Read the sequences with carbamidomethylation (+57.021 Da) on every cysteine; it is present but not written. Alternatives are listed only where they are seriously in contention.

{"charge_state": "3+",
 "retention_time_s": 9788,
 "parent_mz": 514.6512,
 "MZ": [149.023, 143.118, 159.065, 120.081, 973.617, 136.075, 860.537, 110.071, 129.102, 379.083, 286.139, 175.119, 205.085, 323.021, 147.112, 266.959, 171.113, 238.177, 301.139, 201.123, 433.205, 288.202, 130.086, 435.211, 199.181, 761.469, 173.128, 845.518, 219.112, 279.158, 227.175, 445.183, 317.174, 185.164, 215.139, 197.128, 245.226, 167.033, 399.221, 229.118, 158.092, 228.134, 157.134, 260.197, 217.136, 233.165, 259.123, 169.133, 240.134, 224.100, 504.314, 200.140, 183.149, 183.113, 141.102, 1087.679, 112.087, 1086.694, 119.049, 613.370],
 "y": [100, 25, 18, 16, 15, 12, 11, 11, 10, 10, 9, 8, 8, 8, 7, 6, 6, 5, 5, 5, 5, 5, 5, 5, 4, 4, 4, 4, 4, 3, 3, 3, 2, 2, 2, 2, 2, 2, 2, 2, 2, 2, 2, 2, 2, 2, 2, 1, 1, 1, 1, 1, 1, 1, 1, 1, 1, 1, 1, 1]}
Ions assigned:
147.112: y1
260.197: y2
504.314: y4
761.469: y6
860.537: y7
973.617: y8
1086.694: y9
171.113: b2
228.134: b3
129.102: y1-H2O
130.086: y1-NH3
143.118: a2
200.140: a3
286.139: internal-LGD
399.221: internal-LGDL
112.087: immonium R-NH3
120.081: immonium F
Suggested sequence: GLGDLILVTRPFLK
Match confidence: 0.99
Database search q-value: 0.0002
Taxon: Schistosoma mansoni
Precursor neutral mass: 1540.932 Da
Order not fixed by the main ion series: G1-L2, D4-L5, T9-R10, P11-F12

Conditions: Origin (species): Schistosoma mansoni. Protein digestion was performed with trypsin.